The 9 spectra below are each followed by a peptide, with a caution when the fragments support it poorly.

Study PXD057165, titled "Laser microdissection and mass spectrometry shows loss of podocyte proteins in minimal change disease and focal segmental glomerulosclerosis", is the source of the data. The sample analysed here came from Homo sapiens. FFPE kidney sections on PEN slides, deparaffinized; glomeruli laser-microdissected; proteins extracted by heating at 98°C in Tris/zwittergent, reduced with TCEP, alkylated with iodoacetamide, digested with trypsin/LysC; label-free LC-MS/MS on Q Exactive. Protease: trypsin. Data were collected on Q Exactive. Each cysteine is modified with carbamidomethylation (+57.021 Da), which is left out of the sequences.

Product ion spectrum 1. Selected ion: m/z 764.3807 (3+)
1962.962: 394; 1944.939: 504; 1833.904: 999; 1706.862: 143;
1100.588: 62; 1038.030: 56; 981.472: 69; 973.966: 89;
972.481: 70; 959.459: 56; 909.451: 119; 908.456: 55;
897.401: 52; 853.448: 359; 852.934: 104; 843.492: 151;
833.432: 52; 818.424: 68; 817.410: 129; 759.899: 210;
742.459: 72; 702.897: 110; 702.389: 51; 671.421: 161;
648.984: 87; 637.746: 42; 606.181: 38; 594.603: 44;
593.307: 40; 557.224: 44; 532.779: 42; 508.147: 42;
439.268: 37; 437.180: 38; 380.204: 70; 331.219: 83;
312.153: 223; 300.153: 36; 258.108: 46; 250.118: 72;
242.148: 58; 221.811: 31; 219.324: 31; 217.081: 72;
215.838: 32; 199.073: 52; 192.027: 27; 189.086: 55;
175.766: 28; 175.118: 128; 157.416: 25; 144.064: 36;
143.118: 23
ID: DTLQEAN[+0.9840]DILNNLKDFDRR
How sure: high
Runners-up: none
Theoretical neutral mass: 2290.1190 Da | Intensity explained: 54% | Source protein: Laminin subunit gamma-1 (LAMC1, P11047) | Taxon: Homo sapiens
Peak identities:
1962.962: 394 ?; 1944.939: 504 y16-NH3; 1833.904: 999 y15; 1706.862: 143 ?;
1100.588: 62 ?; 1038.030: 56 y17^2; 981.472: 69 y16^2; 973.966: 89 ?;
972.481: 70 y16-H2O^2; 959.459: 56 ?; 909.451: 119 ?; 908.456: 55 y15-H2O^2;
897.401: 52 ?; 853.448: 359 ?; 852.934: 104 y14^2; 843.492: 151 ?;
833.432: 52 ?; 818.424: 68 y6-H2O; 817.410: 129 y13^2; 759.899: 210 y12^2;
742.459: 72 ?; 702.897: 110 ?; 702.389: 51 y11^2; 671.421: 161 ?;
648.984: 87 ?; 637.746: 42 ?; 606.181: 38 ?; 594.603: 44 ?;
593.307: 40 y4; 557.224: 44 ?; 532.779: 42 ?; 508.147: 42 ?;
439.268: 37 ?; 437.180: 38 ?; 380.204: 70 ?; 331.219: 83 y2;
312.153: 223 b3-H2O; 300.153: 36 ?; 258.108: 46 QE internal; 250.118: 72 ?;
242.148: 58 LQ internal; 221.811: 31 ?; 219.324: 31 ?; 217.081: 72 b2;
215.838: 32 ?; 199.073: 52 b2-H2O; 192.027: 27 ?; 189.086: 55 a2;
175.766: 28 ?; 175.118: 128 y1; 157.416: 25 ?; 144.064: 36 ?;
143.118: 23 ?

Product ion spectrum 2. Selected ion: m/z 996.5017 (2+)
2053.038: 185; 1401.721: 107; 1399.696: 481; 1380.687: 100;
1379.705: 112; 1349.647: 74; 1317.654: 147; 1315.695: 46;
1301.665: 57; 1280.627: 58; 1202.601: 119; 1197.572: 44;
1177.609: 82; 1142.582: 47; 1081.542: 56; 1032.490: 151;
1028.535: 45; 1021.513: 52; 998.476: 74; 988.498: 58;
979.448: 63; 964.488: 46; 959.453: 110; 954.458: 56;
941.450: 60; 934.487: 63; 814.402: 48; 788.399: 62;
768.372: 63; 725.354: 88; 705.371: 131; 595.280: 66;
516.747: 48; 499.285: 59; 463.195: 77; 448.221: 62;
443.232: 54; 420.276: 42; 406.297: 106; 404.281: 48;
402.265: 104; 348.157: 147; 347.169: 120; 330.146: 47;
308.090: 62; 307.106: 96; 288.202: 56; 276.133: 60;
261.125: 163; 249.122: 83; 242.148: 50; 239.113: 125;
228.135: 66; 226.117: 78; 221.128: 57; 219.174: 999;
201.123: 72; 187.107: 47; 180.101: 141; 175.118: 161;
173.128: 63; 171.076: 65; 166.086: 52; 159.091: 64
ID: IM[+15.9949]SLVDPNHSGLVTFQAF
How sure: fairly high
Runners-up: none
Theoretical neutral mass: 1990.9822 Da | Intensity explained: 18% | Source protein: Alpha-actinin-4 (ACTN4, O43707) | Taxon: Homo sapiens
Peak identities:
2053.038: 185 ?; 1401.721: 107 ?; 1399.696: 481 ?; 1380.687: 100 ?;
1379.705: 112 b13; 1349.647: 74 ?; 1317.654: 147 y12; 1315.695: 46 b13-CH4SO;
1301.665: 57 ?; 1280.627: 58 b12; 1202.601: 119 y11-H2O; 1197.572: 44 ?;
1177.609: 82 ?; 1142.582: 47 ?; 1081.542: 56 ?; 1032.490: 151 ?;
1028.535: 45 ?; 1021.513: 52 ?; 998.476: 74 ?; 988.498: 58 ?;
979.448: 63 ?; 964.488: 46 ?; 959.453: 110 ?; 954.458: 56 ?;
941.450: 60 ?; 934.487: 63 ?; 814.402: 48 b15^2; 788.399: 62 ?;
768.372: 63 ?; 725.354: 88 ?; 705.371: 131 ?; 595.280: 66 y5-H2O;
516.747: 48 ?; 499.285: 59 ?; 463.195: 77 ?; 448.221: 62 ?;
443.232: 54 b4-H2O; 420.276: 42 ?; 406.297: 106 ?; 404.281: 48 ?;
402.265: 104 ?; 348.157: 147 b3; 347.169: 120 y3-H2O; 330.146: 47 b3-H2O;
308.090: 62 ?; 307.106: 96 ?; 288.202: 56 ?; 276.133: 60 ?;
261.125: 163 b2; 249.122: 83 ?; 242.148: 50 ?; 239.113: 125 ?;
228.135: 66 ?; 226.117: 78 ?; 221.128: 57 ?; 219.174: 999 ?;
201.123: 72 ?; 187.107: 47 ?; 180.101: 141 ?; 175.118: 161 ?;
173.128: 63 ?; 171.076: 65 ?; 166.086: 52 y1; 159.091: 64 ?

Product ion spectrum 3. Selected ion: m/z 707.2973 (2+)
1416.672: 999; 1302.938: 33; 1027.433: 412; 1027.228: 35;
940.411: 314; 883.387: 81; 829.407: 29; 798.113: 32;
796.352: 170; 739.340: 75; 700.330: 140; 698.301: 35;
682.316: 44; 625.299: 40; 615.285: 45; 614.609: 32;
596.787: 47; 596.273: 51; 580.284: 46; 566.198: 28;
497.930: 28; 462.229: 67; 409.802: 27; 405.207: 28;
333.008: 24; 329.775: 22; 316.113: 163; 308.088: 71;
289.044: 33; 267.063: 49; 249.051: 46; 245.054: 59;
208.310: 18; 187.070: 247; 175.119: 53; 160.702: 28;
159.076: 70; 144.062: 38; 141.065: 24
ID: GEEASGSGGGYGGGSGK
How sure: high
Runners-up: none
Theoretical neutral mass: 1412.5804 Da | Intensity explained: 46% | Source protein: Keratin, type I cytoskeletal 9 (KRT9, P35527) | Taxon: Homo sapiens
Peak identities:
1416.672: 999 ?; 1302.938: 33 ?; 1027.433: 412 y13; 1027.228: 35 ?;
940.411: 314 y12; 883.387: 81 y11; 829.407: 29 ?; 798.113: 32 ?;
796.352: 170 y10; 739.340: 75 y9; 700.330: 140 ?; 698.301: 35 parent-H2O^2;
682.316: 44 y8; 625.299: 40 y7; 615.285: 45 ?; 614.609: 32 ?;
596.787: 47 ?; 596.273: 51 ?; 580.284: 46 ?; 566.198: 28 ?;
497.930: 28 ?; 462.229: 67 y6; 409.802: 27 ?; 405.207: 28 y5;
333.008: 24 ?; 329.775: 22 ?; 316.113: 163 b3; 308.088: 71 ?;
289.044: 33 ?; 267.063: 49 ?; 249.051: 46 ?; 245.054: 59 ?;
208.310: 18 ?; 187.070: 247 b2; 175.119: 53 ?; 160.702: 28 ?;
159.076: 70 a2; 144.062: 38 ?; 141.065: 24 ?

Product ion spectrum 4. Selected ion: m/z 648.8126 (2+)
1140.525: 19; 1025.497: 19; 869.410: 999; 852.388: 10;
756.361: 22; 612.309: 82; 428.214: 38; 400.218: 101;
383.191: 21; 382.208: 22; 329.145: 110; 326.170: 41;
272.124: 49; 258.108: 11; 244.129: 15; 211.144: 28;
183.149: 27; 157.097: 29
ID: GVDGVP[+15.9949]GSP[+15.9949]GPP[+15.9949]GR
How sure: very low
Runners-up: none
Peak identities:
1140.525: 19 y12; 1025.497: 19 y11; 869.410: 999 y9; 852.388: 10 y9-NH3;
756.361: 22 y8; 612.309: 82 y6; 428.214: 38 b5; 400.218: 101 a5;
383.191: 21 ?; 382.208: 22 ?; 329.145: 110 b4; 326.170: 41 ?;
272.124: 49 b3; 258.108: 11 P[+15.9949]GS internal; 244.129: 15 a3; 211.144: 28 ?;
183.149: 27 ?; 157.097: 29 b2

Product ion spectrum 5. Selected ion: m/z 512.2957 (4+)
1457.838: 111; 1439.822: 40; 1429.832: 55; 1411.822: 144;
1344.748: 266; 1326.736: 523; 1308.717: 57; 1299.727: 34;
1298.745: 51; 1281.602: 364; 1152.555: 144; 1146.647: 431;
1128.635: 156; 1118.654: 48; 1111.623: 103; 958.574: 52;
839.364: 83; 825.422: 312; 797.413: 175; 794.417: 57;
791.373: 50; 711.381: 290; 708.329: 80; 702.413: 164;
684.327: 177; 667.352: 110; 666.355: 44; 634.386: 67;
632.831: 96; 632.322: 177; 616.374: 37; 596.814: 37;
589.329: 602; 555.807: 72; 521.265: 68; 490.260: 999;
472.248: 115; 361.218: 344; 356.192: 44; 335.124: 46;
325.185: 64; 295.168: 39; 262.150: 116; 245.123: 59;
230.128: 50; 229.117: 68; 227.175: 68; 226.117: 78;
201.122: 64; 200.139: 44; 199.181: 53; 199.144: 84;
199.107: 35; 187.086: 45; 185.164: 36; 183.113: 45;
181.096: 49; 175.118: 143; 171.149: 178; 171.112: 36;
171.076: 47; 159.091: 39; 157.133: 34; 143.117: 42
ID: YTK[+14.0157]KVPQVSTPTLVEVSR
How sure: low
Runners-up: YTKK[+14.0157]VPQVSTPTLVEVSR (low)
The site of the modification is ambiguous.
Source protein: Albumin (ALB, P02768) | Taxon: Homo sapiens
Peak identities for the leading candidate:
1457.838: 111 b13; 1439.822: 40 b13-H2O; 1429.832: 55 a13; 1411.822: 144 ?;
1344.748: 266 b12; 1326.736: 523 b12-H2O; 1308.717: 57 ?; 1299.727: 34 ?;
1298.745: 51 ?; 1281.602: 364 ?; 1152.555: 144 ?; 1146.647: 431 b10;
1128.635: 156 b10-H2O; 1118.654: 48 a10; 1111.623: 103 ?; 958.574: 52 b8;
839.364: 83 ?; 825.422: 312 ?; 797.413: 175 ?; 794.417: 57 ?;
791.373: 50 ?; 711.381: 290 ?; 708.329: 80 ?; 702.413: 164 y6;
684.327: 177 ?; 667.352: 110 ?; 666.355: 44 ?; 634.386: 67 b5;
632.831: 96 ?; 632.322: 177 ?; 616.374: 37 b5-H2O; 596.814: 37 ?;
589.329: 602 y5; 555.807: 72 ?; 521.265: 68 ?; 490.260: 999 y4;
472.248: 115 y4-H2O; 361.218: 344 y3; 356.192: 44 ?; 335.124: 46 ?;
325.185: 64 VPQ internal; 295.168: 39 y5^2; 262.150: 116 y2; 245.123: 59 y2-NH3;
230.128: 50 ?; 229.117: 68 VE internal; 227.175: 68 ?; 226.117: 78 PQ internal;
201.122: 64 VE-CO internal; 200.139: 44 ?; 199.181: 53 ?; 199.144: 84 ?;
199.107: 35 TP internal; 187.086: 45 ?; 185.164: 36 ?; 183.113: 45 ?;
181.096: 49 TP-H2O internal; 175.118: 143 y1; 171.149: 178 ?; 171.112: 36 TP-CO internal;
171.076: 47 ?; 159.091: 39 ?; 157.133: 34 ?; 143.117: 42 ?

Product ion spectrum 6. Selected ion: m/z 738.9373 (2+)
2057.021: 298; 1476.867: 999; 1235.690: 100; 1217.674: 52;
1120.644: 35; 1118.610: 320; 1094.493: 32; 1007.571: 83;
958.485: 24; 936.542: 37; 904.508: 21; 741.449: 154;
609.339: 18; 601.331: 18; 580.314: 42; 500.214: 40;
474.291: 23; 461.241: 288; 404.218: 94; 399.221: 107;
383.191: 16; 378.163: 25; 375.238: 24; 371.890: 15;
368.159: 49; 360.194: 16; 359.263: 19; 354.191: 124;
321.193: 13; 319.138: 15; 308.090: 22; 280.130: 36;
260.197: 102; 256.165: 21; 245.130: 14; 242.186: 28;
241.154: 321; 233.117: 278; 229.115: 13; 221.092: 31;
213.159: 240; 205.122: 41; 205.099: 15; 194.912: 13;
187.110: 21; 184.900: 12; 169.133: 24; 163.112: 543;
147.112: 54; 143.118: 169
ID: VK[+14.0157]DLATVYVDVLK
How sure: fairly high
Runners-up: none
Theoretical neutral mass: 1475.8599 Da | Intensity explained: 41% | Source protein: Apolipoprotein A-I (APOA1, P02647) | Taxon: Homo sapiens
Peak identities:
2057.021: 298 ?; 1476.867: 999 parent; 1235.690: 100 y11; 1217.674: 52 b11;
1120.644: 35 y10; 1118.610: 320 b10; 1094.493: 32 ?; 1007.571: 83 y9;
958.485: 24 ?; 936.542: 37 y8; 904.508: 21 b8; 741.449: 154 b7;
609.339: 18 b11^2; 601.331: 18 ?; 580.314: 42 ?; 500.214: 40 ?;
474.291: 23 y4; 461.241: 288 ?; 404.218: 94 ?; 399.221: 107 ?;
383.191: 16 ?; 378.163: 25 YVD internal; 375.238: 24 ?; 371.890: 15 ?;
368.159: 49 ?; 360.194: 16 ?; 359.263: 19 y3; 354.191: 124 ?;
321.193: 13 ?; 319.138: 15 ?; 308.090: 22 ?; 280.130: 36 ?;
260.197: 102 y2; 256.165: 21 ?; 245.130: 14 ?; 242.186: 28 b2;
241.154: 321 ?; 233.117: 278 ?; 229.115: 13 ?; 221.092: 31 ?;
213.159: 240 ?; 205.122: 41 ?; 205.099: 15 ?; 194.912: 13 ?;
187.110: 21 ?; 184.900: 12 ?; 169.133: 24 ?; 163.112: 543 ?;
147.112: 54 y1; 143.118: 169 ?

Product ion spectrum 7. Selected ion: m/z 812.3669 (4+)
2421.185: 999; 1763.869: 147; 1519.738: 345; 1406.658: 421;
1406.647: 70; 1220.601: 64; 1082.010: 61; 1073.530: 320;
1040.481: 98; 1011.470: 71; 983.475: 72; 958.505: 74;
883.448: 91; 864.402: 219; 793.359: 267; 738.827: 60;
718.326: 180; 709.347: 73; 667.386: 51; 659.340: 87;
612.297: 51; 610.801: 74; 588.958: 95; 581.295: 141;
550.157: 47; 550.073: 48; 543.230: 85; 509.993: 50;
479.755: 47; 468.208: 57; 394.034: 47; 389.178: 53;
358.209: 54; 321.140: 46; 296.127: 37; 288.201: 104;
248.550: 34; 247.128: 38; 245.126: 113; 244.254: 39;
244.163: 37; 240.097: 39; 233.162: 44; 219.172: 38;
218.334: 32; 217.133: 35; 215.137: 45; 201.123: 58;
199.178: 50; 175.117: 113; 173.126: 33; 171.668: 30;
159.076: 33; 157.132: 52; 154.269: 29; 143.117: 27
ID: EGTFCQTASGQDGSGPFLADFN[+0.9840]GFSHLELR
How sure: fairly high
Runners-up: none
Theoretical neutral mass: 3245.4360 Da | Intensity explained: 36% | Source protein: Agrin (AGRN, O00468) | Taxon: Homo sapiens
Peak identities:
2421.185: 999 ?; 1763.869: 147 y15; 1519.738: 345 y13; 1406.658: 421 y12;
1406.647: 70 y26^2; 1220.601: 64 y10; 1082.010: 61 ?; 1073.530: 320 y9;
1040.481: 98 y19^2; 1011.470: 71 ?; 983.475: 72 ?; 958.505: 74 y8;
883.448: 91 ?; 864.402: 219 ?; 793.359: 267 ?; 738.827: 60 ?;
718.326: 180 ?; 709.347: 73 ?; 667.386: 51 y5; 659.340: 87 ?;
612.297: 51 ?; 610.801: 74 y10^2; 588.958: 95 ?; 581.295: 141 ?;
550.157: 47 ?; 550.073: 48 ?; 543.230: 85 ?; 509.993: 50 ?;
479.755: 47 y8^2; 468.208: 57 ?; 394.034: 47 ?; 389.178: 53 SGPF internal;
358.209: 54 PFL internal; 321.140: 46 ?; 296.127: 37 ?; 288.201: 104 y2;
248.550: 34 ?; 247.128: 38 ?; 245.126: 113 ?; 244.254: 39 ?;
244.163: 37 ?; 240.097: 39 ?; 233.162: 44 ?; 219.172: 38 ?;
218.334: 32 ?; 217.133: 35 ?; 215.137: 45 ?; 201.123: 58 ?;
199.178: 50 ?; 175.117: 113 y1; 173.126: 33 ?; 171.668: 30 ?;
159.076: 33 a2; 157.132: 52 ?; 154.269: 29 ?; 143.117: 27 ?

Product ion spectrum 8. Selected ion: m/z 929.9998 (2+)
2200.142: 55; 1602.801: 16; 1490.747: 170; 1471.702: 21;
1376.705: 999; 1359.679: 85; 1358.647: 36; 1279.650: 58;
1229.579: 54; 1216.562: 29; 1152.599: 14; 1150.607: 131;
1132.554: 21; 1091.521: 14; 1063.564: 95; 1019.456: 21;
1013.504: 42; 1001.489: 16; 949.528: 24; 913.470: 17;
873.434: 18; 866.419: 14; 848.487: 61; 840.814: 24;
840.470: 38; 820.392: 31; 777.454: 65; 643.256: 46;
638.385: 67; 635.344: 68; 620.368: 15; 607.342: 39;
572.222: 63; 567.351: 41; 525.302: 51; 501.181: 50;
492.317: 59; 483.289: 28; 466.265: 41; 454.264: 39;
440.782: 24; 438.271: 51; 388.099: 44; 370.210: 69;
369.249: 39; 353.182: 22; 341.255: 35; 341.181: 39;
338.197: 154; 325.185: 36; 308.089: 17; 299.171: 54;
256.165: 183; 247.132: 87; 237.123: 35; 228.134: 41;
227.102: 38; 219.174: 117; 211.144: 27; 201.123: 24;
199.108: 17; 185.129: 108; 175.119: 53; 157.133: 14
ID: unknown

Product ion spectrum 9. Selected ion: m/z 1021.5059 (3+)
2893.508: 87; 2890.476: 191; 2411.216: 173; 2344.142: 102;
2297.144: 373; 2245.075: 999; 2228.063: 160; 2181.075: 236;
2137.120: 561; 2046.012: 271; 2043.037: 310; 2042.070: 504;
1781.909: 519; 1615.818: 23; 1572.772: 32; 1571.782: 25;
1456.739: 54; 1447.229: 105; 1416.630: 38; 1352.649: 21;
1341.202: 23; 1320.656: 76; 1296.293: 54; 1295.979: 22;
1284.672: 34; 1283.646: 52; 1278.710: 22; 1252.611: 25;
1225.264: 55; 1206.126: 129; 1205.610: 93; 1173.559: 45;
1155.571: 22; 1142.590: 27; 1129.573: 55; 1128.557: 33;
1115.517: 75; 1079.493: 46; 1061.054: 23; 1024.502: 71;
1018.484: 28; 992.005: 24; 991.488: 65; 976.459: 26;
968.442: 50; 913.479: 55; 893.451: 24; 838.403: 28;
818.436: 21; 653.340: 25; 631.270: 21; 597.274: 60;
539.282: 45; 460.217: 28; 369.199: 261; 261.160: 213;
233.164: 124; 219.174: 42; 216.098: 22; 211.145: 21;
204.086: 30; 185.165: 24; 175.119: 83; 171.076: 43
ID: IFVGSSQVPIVFENTDLHSYVVM[+15.9949]N[+0.9840]HGR
How sure: fairly high
Runners-up: none
Theoretical neutral mass: 3061.4968 Da | Intensity explained: 32% | Source protein: Nidogen-1 (NID1, P14543) | Taxon: Homo sapiens
Peak identities:
2893.508: 87 ?; 2890.476: 191 ?; 2411.216: 173 ?; 2344.142: 102 y20;
2297.144: 373 ?; 2245.075: 999 y19; 2228.063: 160 y19-NH3; 2181.075: 236 y19-CH4SO;
2137.120: 561 ?; 2046.012: 271 ?; 2043.037: 310 ?; 2042.070: 504 ?;
1781.909: 519 ?; 1615.818: 23 ?; 1572.772: 32 ?; 1571.782: 25 ?;
1456.739: 54 ?; 1447.229: 105 ?; 1416.630: 38 ?; 1352.649: 21 ?;
1341.202: 23 ?; 1320.656: 76 ?; 1296.293: 54 ?; 1295.979: 22 ?;
1284.672: 34 ?; 1283.646: 52 ?; 1278.710: 22 ?; 1252.611: 25 ?;
1225.264: 55 ?; 1206.126: 129 ?; 1205.610: 93 ?; 1173.559: 45 ?;
1155.571: 22 ?; 1142.590: 27 ?; 1129.573: 55 ?; 1128.557: 33 ?;
1115.517: 75 ?; 1079.493: 46 y9; 1061.054: 23 ?; 1024.502: 71 ?;
1018.484: 28 ?; 992.005: 24 ?; 991.488: 65 ?; 976.459: 26 ?;
968.442: 50 y16^2; 913.479: 55 ?; 893.451: 24 ?; 838.403: 28 ?;
818.436: 21 b8; 653.340: 25 ?; 631.270: 21 ?; 597.274: 60 ?;
539.282: 45 ?; 460.217: 28 ?; 369.199: 261 y3; 261.160: 213 b2;
233.164: 124 a2; 219.174: 42 ?; 216.098: 22 ?; 211.145: 21 ?;
204.086: 30 ?; 185.165: 24 ?; 175.119: 83 y1; 171.076: 43 ?